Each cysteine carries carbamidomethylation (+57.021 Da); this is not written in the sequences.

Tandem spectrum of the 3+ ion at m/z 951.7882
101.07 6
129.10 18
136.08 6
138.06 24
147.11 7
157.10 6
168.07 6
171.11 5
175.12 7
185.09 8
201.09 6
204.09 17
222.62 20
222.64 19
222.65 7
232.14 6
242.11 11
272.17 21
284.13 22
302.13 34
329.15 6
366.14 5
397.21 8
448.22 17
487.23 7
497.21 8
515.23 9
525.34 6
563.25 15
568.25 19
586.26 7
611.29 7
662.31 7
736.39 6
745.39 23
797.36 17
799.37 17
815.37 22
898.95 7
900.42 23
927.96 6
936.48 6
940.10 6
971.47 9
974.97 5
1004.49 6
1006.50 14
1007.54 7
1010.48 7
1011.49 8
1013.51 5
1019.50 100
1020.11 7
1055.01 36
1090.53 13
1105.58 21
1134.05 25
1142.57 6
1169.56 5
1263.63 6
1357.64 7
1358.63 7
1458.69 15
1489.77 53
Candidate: SPGSWASAAPSGPQLTSEQLTHVDSEGR with an M+1 precursor (0.90)
Formula: C120H186N36O45
Intensity explained: 57%
Source protein: Molybdenum cofactor biosynthesis protein 1 (MOCS1, Q9NZB8)
Residues whose order the peaks leave open: S1-P2, P10-G12, P13-L15, S17-Q19, S25-E26
Ions assigned: 101.07 is immonium Q, 157.10 is a2, 175.12 is y1, 185.09 is b2, 232.14 is y2, 242.11 is b3, 284.13 is int. VDS-H2O, 302.13 is int. VDS, 329.15 is b4, 448.22 is y4, 487.23 is a5, 497.21 is b5-H2O, 515.23 is b5, 563.25 is y5, 568.25 is b6-H2O, 586.26 is b6, 662.31 is y6, 797.36 is b9-H2O, 799.37 is y7, 815.37 is b9, 898.95 is y16++, 900.42 is y8, 1010.48 is y19-H2O++, 1013.51 is y9, 1019.50 is y19++, 1055.01 is y20++, 1090.53 is y21++, 1134.05 is y22++, 1169.56 is y23++, 1357.64 is y12, 1358.63 is y12 isotope, 1458.69 is y13

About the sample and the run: This sample is of Homo sapiens origin. Sample conditions: material: kidney tissue; method: LC-MS/MS, Q Exactive HF. Which fragmentation method? HCD.